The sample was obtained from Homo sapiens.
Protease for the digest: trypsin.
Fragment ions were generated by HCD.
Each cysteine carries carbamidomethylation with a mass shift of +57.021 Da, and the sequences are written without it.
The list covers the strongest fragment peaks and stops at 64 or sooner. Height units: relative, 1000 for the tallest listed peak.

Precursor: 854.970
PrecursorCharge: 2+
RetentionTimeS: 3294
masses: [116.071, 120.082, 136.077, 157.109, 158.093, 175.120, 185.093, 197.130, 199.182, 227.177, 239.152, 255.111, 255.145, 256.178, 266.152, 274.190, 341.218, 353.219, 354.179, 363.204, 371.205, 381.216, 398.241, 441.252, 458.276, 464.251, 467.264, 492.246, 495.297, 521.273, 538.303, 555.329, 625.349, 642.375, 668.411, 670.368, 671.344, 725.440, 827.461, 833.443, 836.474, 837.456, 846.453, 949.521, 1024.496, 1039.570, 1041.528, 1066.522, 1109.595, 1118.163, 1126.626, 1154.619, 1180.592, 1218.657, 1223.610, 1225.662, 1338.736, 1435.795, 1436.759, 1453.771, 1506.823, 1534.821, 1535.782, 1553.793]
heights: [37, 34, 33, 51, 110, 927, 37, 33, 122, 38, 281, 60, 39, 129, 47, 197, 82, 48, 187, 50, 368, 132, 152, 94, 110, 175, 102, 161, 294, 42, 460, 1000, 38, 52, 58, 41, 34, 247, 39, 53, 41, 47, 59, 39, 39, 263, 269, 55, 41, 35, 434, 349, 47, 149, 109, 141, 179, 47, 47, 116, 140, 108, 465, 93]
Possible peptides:
  VRDLWWQGIPPSVR (confidence 0.99)
PTMs: none
Molecular formula: C80H121N23O19
Theoretical neutral mass: 1707.9209 Da
Explained intensity: 72%
Cleavages seen: 10 of 13
Protein: TBC1 domain family member 14 (TBC1D14, Q9P2M4)
Organism: Homo sapiens
Order not fixed by the main ion series: V1-R2, W6-Q7, P11-S12
Peak labels: y1 +R = 175.120; y2 +V = 274.190; y4 +PS = 458.276; y5 +P = 555.329; y6 +I = 668.411; y7 +G = 725.440; y9 +WQ = 1039.570; y10 +W = 1225.662; y11 +L = 1338.736; y12 +D = 1453.771; b2 +VR = 256.178; b3 +D = 371.205; b5 +LW = 670.368; b8 +WQG = 1041.528; b8++ = 521.273; b9 +I = 1154.619; b13 = 1534.821; y1-H2O = 157.109; y1-NH3 = 158.093; y4-NH3 = 441.252; y5-NH3 = 538.303; y8-NH3 = 836.474; y12-NH3 = 1436.759; b2-NH3 = 239.152; b3-NH3 = 354.179; b4-NH3 = 467.264; b8-NH3 = 1024.496; a5 = 642.375; a9 = 1126.626; a13 = 1506.823; parent-NH3++ = 846.453; int(PS) = 185.093; int(PPSV) = 381.216